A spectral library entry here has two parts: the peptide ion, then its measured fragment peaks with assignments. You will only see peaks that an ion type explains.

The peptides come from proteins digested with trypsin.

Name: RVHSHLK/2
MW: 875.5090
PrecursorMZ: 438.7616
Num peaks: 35
84.081 41 imm. K-NH3
86.096 71 imm. L/I
101.107 6 imm. K
110.071 34 imm. H
112.087 7 imm. R-NH3
129.102 55 y1-H2O
129.112 2 a1
130.086 35 y1-NH3
147.113 64 y1
197.103 6 HS-CO internal
223.155 4 HL-CO internal
225.098 6 HS internal
228.182 4 a2
242.187 8 y2-H2O
251.150 8 HL internal
256.176 4 b2
260.197 45 y2
300.162 37 b5-H2O²⁺
309.167 100 b5²⁺
338.182 4 SHL internal
365.241 5 a3
365.709 20 b6²⁺
393.236 18 b3
397.256 7 y3
429.757 16 prec-H2O²⁺
452.274 3 a4
462.256 6 b4-H2O
480.267 20 b4
484.290 5 y4
589.332 21 a5
599.314 4 b5-H2O
600.304 6 b5-NH3
617.326 72 b5
702.414 19 a6
730.412 20 b6
How sure: almost certain

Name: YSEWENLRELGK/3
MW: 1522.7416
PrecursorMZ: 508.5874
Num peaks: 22
129.102 16 y1-H2O
130.086 8 y1-NH3
136.076 100 imm. Y
147.113 11 y1
159.091 16 imm. W
186.123 1 y2-H2O
189.087 2 SE-CO internal
199.071 2 SE-H2O internal
204.133 7 y2
217.082 4 SE internal
223.108 13 a2
233.092 2 b2-H2O
251.104 2 b2
288.135 2 EW-CO internal
298.119 2 EW-H2O internal
316.127 2 EW internal
317.218 2 y3
602.359 5 y5
829.489 2 y7
941.497 1 y8-NH3
958.523 6 y8
1144.612 4 y9
How sure: almost certain

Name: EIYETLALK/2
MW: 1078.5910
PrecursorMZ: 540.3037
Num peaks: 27
84.044 7 imm. E-H2O
84.081 10 imm. K-NH3
86.096 100 imm. L/I
102.055 6 a1
129.102 16 y1-H2O
130.086 6 y1-NH3
136.076 52 imm. Y
147.113 11 y1
157.134 10 LA-CO internal
185.129 7 LA internal
215.139 33 a2
225.124 4 b2-H2O
243.134 4 b2
260.197 6 y2
265.120 5 YE-CO internal
286.176 4 TLA internal
293.113 8 YE internal
331.233 8 y3
376.150 1 YET-H2O internal
388.188 1 b3-H2O
394.159 1 YET internal
415.218 3 ETLA internal
444.320 4 y4
545.367 14 y5
656.396 5 y6-H2O
674.409 11 y6
837.470 12 y7
How sure: almost certain

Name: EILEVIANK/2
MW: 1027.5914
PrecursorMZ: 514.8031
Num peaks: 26
72.081 5 imm. V
84.044 5 imm. E-H2O
84.081 6 imm. K-NH3
86.096 100 imm. L/I
102.055 9 a1
129.102 13 y1-H2O
130.086 4 y1-NH3
147.113 9 y1
215.139 57 a2
225.123 4 b2-H2O
229.117 2 EV internal
243.133 27 b2
261.156 11 y2
315.165 1 y3-NH3
324.190 1 LEV-H2O internal
332.192 15 y3
338.207 5 b3-H2O
342.201 7 LEV internal
356.220 1 b3
413.240 1 EVIA internal
445.278 9 y4
467.249 4 b4-H2O
544.344 13 y5
655.372 3 y6-H2O
673.386 10 y6
786.473 7 y7
How sure: almost certain

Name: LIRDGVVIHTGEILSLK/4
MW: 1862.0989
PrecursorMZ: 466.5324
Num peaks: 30
129.102 66 y1-H2O
130.086 58 y1-NH3
147.113 100 y1
173.129 31 LS-CO internal
199.180 32 a2
201.123 24 LS internal
239.114 17 HT internal
251.150 27 IH internal
260.197 29 y2
288.119 6 TGE internal
300.154 13 GEI internal
347.229 64 y3
350.219 9 VIH internal
371.190 8 DGVV internal
425.177 6 HTGE internal
451.267 75 VIHT internal
460.313 41 y4
555.325 54 b5
573.397 16 y5
626.397 22 a6
637.366 84 b6-NH3
654.398 33 b6
725.469 25 a7
753.467 60 b7
759.460 28 y7
838.553 8 a8
860.510 45 y8
866.553 34 b8
997.559 9 y9
1003.607 6 b9
How sure: almost certain